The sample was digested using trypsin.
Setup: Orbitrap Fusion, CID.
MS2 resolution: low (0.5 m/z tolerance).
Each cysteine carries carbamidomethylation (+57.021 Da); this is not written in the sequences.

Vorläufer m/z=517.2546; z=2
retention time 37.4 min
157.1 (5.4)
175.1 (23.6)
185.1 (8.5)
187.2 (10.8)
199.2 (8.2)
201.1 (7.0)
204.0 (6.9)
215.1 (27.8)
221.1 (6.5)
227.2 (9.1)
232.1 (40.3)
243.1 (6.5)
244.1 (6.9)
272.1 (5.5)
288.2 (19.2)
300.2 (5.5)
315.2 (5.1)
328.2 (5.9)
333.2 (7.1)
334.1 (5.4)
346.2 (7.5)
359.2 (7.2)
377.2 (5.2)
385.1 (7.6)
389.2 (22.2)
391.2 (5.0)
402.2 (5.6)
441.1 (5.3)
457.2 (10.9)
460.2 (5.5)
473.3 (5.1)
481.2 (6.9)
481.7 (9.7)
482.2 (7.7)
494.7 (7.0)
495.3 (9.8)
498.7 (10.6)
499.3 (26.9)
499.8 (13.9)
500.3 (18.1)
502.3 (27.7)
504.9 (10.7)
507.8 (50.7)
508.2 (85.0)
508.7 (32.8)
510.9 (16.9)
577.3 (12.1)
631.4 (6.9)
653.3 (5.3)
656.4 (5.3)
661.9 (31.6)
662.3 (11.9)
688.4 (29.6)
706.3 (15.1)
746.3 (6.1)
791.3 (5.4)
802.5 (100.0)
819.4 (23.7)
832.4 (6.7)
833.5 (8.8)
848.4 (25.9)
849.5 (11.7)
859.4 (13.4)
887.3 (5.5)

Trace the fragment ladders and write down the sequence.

Taking the precursor at m/z 517.2546 with its charge of 2+, we get a neutral mass of 1032.495 Da.

Reading from the C-terminal end, the y series starts at water plus a proton (19.018):
y1 175.1: +156.1 = R
y2 288.2: +113.1 = L/I
y3 389.2: +101.0 = T
y4 502.3: +113.1 = L/I
y5 631.4: +129.1 = E
y6 688.4: +57.0 = G
y7 802.5: +114.1 = N
What is left from the last y ion to MH+: 231.0 = a gap that may be A + C(+57.02) (this step gives no order)

Reading from the N-terminal end, the b series starts at a proton (1.007):
b2 232.1: +231.1 = a gap that may be A + C(+57.02) (this step gives no order)
b3 346.2: +114.1 = N
b? 746.3: +400.1 = residues left unassigned
b? 859.4: +113.1 = L/I
Subtract the last b ion from the whole peptide (MH+, less water): 156.1 = R

Result: (231.1 Da)NGELTLR, incomplete where a mass is shown. Each L may be isoleucine.

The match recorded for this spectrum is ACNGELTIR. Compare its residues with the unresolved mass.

Gap 231.1 -> AC[Carbamidomethyl] (231.068)
Calculated mass 1032.502 Da; observed 1032.495 Da.

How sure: confident, 99%
Ions assigned: y1+ 175.1; y2+ 288.2; y3+ 389.2; y4+ 502.3; y5+ 631.4; y6+ 688.4; y7+ 802.5; y8++ 481.7; b2+ 232.1; b3+ 346.2; b7+ 746.3; b8+ 859.4; y1-H2O+ 157.1; b2-NH3+ 215.1; b3-H2O+ 328.2; b4-H2O+ 385.1; a2+ 204.0; precursor-H2O++ 508.2